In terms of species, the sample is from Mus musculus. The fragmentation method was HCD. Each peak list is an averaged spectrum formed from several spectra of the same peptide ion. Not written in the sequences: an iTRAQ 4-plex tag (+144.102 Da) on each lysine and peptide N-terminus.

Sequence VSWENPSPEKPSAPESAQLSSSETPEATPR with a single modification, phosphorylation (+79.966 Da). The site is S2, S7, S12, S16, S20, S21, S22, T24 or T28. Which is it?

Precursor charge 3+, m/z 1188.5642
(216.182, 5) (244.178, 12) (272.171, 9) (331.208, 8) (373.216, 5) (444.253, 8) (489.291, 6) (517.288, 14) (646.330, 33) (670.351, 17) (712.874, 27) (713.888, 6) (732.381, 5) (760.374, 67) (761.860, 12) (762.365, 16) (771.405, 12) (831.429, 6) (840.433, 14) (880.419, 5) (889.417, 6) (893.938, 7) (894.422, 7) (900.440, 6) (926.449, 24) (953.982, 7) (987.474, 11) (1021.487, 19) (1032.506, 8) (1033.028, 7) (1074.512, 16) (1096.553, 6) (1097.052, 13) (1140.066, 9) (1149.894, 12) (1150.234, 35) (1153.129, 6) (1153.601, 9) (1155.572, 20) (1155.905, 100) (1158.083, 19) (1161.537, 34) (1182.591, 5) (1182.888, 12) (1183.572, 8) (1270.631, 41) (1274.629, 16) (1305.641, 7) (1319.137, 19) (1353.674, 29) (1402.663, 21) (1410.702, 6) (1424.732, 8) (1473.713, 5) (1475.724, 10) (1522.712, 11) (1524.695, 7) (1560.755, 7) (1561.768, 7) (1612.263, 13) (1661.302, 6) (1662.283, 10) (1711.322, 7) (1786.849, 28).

The evidence from b3 at 517.288, b4 at 646.330 and b5 at 760.374 fits S7 and not S2. The ions b10++ at 761.860, y20++ at 1021.487 and y23++ at 1270.631 fit S7 and not S12. There is a fit between y20++ at 1021.487, y23++ at 1270.631 and y17 at 1786.849 and S7, and none between y20++ at 1021.487, y23++ at 1270.631 and y17 at 1786.849 and S16. The site is S7, that is, VSWENPS(+79.97)PEKPSAPESAQLSSSETPEATPR.

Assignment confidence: high
What each peak is:
- 272.171: y2
- 373.216: y3
- 444.253: y4
- 670.351: y6
- 771.405: y7
- 900.440: y8
- 987.474: y9
- 1074.512: y10
- 1161.537: y11
- 1274.629: y12
- 1402.663: y13
- 1473.713: y14
- 1560.755: y15
- 1786.849: y17
- 893.938: y17++
- 1021.487: y20++
- 1270.631: y23++
- 244.178: b1
- 331.208: b2
- 517.288: b3
- 646.330: b4
- 760.374: b5
- 1522.712: b10
- 761.860: b10++
- 889.417: b13++
- 1353.674: y25-H3PO4++
- 1410.702: y26-H3PO4++
- 926.449: b7-H3PO4
- 1424.732: b10-H3PO4
- 712.874: b10-H3PO4++
- 880.419: b13-H2O++
- 1032.506: b17-H3PO4++
- 1096.553: b18-H3PO4++
- 216.182: a1
- 489.291: a3
- 732.381: a5
- 1155.905: parent-H3PO4+++
- 1182.888: parent-NH3+++
- 762.365: b10++ 13C
- 1097.052: b18-H3PO4++ 13C
- 1561.768: y15 13C